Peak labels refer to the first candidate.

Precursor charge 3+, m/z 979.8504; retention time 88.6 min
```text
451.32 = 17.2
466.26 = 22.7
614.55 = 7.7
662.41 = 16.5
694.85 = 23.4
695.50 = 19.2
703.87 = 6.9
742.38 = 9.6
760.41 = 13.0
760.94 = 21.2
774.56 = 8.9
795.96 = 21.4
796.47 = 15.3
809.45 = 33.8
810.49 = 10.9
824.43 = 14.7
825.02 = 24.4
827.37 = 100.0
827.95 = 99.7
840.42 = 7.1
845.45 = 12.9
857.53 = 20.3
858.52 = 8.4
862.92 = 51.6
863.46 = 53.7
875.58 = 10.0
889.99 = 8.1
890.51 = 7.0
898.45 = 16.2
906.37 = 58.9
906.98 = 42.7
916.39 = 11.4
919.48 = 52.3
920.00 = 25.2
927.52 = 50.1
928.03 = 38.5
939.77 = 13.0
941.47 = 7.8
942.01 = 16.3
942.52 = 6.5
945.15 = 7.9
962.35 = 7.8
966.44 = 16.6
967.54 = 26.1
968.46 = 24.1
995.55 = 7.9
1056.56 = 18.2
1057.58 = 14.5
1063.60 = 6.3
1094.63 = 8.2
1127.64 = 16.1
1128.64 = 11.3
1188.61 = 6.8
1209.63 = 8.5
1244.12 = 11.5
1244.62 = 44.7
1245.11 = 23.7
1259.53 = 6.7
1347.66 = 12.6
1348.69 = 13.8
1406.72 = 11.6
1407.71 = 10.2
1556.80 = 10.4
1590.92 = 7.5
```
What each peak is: 451.32 = y1+, 614.55 = y2+, 742.38 = y3+, 1056.56 = y6+, 1127.64 = y7+, 1347.66 = y9+, 774.56 = b5+, 875.58 = b6+, 1406.72 = b11+, 703.87 = b11++, 760.41 = b12++, 1590.92 = b13+, 795.96 = b13++, 824.43 = b14++, 906.37 = b15++, 941.47 = b16++, 1244.12 = b21++, 840.42 = y4-NH3+, 967.54 = y5-H2O+, 1188.61 = b9-H2O+, 694.85 = b11-H2O++, 1063.60 = a8+, 857.53 = y4+ or b6-H2O+, 1057.58 = y6+ isotope, 1128.64 = y7+ isotope, 1407.71 = b11+ isotope
Possible identities: {"[+304.2071]-AVDALTTDDSILAGYAAQDQYK[+304.2071]": "fairly confident, 90%"}
Mods: a TMTpro tag on the N-terminus and a TMTpro tag on K22
Chemical formula: C117[13C]14H207N27[15N]4O44
Calculated mass: 2936.5264 Da
Matched intensity: 28%
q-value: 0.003
Source protein: Glutamate-binding protein of ABC transporter system (KY5_5909c, A0A291QHD0)
Position in protein: 187-208
Organism: Streptomyces formicae
Neutral mass: 2936.529 Da
Cleavage: one end was not made by the enzyme
Order not fixed by the main ion series: A1-L5, T7-I11, A17-D19

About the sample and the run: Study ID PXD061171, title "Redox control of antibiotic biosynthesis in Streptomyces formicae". Sample from Streptomyces formicae. Recorded for this sample: material: whole-cell biomass; medium: SFM agar; time: 5 days growth. The digest was prepared with trypsin. Instrument: Orbitrap Eclipse (fragmentation by CID). Low-resolution MS/MS; allow 0.5 m/z on fragment masses.